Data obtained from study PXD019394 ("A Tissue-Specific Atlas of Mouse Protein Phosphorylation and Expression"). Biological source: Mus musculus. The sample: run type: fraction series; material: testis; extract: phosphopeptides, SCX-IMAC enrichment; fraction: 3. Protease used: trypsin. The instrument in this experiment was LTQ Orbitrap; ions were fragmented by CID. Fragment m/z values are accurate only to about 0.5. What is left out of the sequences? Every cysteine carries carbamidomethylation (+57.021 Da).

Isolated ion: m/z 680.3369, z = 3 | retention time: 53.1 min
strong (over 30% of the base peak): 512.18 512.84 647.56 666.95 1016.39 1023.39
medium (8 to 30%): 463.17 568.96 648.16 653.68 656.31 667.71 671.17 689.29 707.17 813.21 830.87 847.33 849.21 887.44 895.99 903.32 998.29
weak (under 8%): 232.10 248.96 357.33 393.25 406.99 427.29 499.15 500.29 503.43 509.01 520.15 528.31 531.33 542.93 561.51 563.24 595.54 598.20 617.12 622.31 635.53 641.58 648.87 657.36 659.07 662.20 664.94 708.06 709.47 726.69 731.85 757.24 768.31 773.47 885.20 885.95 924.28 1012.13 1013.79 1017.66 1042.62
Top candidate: TFEISEPVIPLSQS(ph)QQR
Chance of being right: 95%
Close rivals: nothing close
Error: +5.7 ppm
Matched intensity: 56%
Cleavages seen: 6 of 16
Residues the ladder does not order: T1-F2, E3-E6, P7-V8, P10-L11, S12-Q13, S14-R17
Explained peaks:
598.20	y4
813.21	y6
1023.39	y8
512.18	y8++
568.96	y9++
666.95	y11++
895.99	y15++
248.96	b2
707.17	b6
903.32	b8
1016.39	b9
847.33	y15-H3PO4++
689.29	b6-H2O
463.17	a4 or y8-H3PO4++
647.56	prec-H3PO4+++
708.06	b6 isotope